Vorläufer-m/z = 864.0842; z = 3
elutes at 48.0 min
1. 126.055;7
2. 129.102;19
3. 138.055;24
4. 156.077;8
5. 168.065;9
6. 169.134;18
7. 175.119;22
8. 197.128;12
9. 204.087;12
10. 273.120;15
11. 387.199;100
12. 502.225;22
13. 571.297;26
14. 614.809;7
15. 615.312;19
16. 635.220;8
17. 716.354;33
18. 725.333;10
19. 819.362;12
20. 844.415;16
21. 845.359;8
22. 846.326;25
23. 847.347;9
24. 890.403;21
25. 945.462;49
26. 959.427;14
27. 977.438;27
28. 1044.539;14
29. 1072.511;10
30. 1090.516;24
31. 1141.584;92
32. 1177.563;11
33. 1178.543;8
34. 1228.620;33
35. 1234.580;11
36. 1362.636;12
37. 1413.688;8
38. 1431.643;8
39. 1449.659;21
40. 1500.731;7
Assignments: 175.119 y1 +R, 387.199 y3 +PD, 502.225 y4 +D, 615.312 y5 +L, 716.354 y6 +T, 844.415 y7 +Q, 945.462 y8 +T, 1044.539 y9 +V, 1141.584 y10 +P, 571.297 y10(2+), 1228.620 y11 +S, 614.809 y11(2+), 1413.688 y13 +GQ, 1500.731 y14 +S, 819.362 b8, 890.403 b9 +A, 977.438 b10 +S, 1090.516 b11 +L, 1177.563 b12 +S, 1234.580 b13 +G, 1362.636 b14 +Q, 1449.659 b15 +S, 725.333 b15(2+), 273.120 y2-NH3, 959.427 b10-H2O, 1072.511 b11-H2O, 1431.643 b15-H2O, 169.134 int(PV-CO), 197.128 int(PV)
Peptide call: KAGSVSC(+57.02)EASLSGQSPVTQTLDPDR - very strong, 99%
Mass error: -1.3 ppm | Bonds covered: 16 of 24

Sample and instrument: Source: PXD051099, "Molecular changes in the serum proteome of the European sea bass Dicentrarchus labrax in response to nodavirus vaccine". This sample is of Dicentrarchus labrax origin. Sample conditions: material: blood serum. Peptides were produced with trypsin as the protease. Spectra were acquired on Orbitrap Exploris 480.